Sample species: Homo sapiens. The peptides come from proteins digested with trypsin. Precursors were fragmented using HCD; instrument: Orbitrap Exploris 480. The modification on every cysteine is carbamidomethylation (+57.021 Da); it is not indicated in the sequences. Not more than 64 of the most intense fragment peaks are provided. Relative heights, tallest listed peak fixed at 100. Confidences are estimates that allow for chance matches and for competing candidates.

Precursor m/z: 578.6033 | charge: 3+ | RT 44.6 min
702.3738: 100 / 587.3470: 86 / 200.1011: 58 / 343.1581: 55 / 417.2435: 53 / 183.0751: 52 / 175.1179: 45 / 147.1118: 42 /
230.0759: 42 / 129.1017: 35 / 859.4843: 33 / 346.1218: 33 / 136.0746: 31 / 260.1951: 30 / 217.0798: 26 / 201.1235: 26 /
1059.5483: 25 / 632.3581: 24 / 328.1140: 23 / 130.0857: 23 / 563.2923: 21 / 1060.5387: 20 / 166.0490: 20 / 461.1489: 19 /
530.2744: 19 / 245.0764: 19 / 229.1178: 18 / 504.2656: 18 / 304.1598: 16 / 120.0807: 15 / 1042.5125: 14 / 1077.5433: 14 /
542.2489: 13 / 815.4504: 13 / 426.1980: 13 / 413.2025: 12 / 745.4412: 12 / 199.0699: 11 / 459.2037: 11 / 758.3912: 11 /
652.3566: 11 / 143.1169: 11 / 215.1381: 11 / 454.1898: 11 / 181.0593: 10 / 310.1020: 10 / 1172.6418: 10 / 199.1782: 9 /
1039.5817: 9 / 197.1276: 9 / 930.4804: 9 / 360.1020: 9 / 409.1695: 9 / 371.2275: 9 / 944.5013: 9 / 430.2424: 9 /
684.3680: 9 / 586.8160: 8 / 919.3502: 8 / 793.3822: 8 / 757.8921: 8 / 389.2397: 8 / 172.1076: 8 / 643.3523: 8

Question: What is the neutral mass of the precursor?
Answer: Evaluating 3 × (m/z − 1.00728) gives 1732.788 Da.

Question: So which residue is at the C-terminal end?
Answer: R, that is, arginine.

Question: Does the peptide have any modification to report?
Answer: No modification to report.

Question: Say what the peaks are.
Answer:
mz,ion
175.12,y1
304.16,y2
417.24,y3
587.35,y5
702.37,y6
815.45,y7
930.48,y8
530.27,y9^2
217.08,b2
346.12,b3
459.20,b4
919.35,b8
684.37,y6-H2O
1042.51,y9-NH3
199.07,b2-H2O
328.11,b3-H2O
542.25,b5-H2O
360.10,internal DED
461.15,internal TDED

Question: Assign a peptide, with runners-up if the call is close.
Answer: ESEITDEDIDGILER
Conf.: 0.99